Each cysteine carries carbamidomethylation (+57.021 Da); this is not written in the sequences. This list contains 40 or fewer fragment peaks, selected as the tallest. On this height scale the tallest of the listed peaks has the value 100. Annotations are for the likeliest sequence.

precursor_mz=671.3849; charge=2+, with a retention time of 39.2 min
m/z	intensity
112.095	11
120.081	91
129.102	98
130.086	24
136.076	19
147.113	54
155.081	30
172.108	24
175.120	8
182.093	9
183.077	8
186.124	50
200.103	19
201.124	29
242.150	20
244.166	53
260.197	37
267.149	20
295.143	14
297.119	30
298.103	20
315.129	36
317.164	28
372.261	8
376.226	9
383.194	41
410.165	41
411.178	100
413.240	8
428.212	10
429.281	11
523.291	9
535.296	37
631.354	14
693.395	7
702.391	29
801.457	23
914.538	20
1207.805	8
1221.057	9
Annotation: 147.113 = y(1), 244.166 = y(2), 372.261 = y(3), 429.281 = y(4), 631.354 = y(6), 702.391 = y(7), 801.457 = y(8), 914.538 = y(9), 200.103 = b(2), 315.129 = b(3), 428.212 = b(4), 129.102 = y(1)-18, 130.086 = y(1)-17, 182.093 = b(2)-18, 183.077 = b(2)-17, 297.119 = b(3)-18, 298.103 = b(3)-17, 523.291 = b(5)-18, 693.395 = b(7)-18, 172.108 = a(2), 242.150 = int. VAA, 317.164 = int. MGK, 413.240 = int. ADIL
Peptide candidates: {"QADILVAAMGKPK": "near certain, 99%"}
PTMs: none
Share of listed intensity explained: 50%
Cleavages seen: 10 of 12
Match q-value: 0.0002
Neutral mass: 1340.755 Da

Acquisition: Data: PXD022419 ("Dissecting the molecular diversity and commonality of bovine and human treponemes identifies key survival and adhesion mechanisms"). The sample: organism: Treponema pedis; material: cell pellet. Protease used: trypsin. Measurements were performed with Q Exactive as the instrument.